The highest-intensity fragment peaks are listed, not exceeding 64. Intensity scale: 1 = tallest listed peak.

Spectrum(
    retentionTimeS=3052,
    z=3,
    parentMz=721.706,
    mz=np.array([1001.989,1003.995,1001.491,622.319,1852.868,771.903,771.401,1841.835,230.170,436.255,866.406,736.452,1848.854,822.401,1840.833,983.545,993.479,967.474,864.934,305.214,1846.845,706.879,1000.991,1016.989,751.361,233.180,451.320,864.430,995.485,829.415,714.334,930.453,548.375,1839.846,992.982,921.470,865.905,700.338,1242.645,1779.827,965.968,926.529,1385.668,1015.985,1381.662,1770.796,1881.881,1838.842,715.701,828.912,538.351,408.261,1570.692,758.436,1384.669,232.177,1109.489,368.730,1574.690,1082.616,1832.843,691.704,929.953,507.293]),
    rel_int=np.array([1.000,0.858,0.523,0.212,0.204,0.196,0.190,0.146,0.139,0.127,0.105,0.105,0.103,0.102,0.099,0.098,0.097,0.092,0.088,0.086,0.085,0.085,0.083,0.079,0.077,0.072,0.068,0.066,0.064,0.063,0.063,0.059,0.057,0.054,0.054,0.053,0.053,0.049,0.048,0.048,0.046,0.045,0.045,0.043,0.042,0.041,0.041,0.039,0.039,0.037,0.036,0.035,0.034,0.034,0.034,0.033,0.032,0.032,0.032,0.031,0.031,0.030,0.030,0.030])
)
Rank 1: unassigned
Neutral mass: 2162.096 Da

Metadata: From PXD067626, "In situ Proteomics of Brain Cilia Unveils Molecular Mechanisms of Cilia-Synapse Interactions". This one is from Mus musculus. Digestion: trypsin. The fragmentation method was HCD.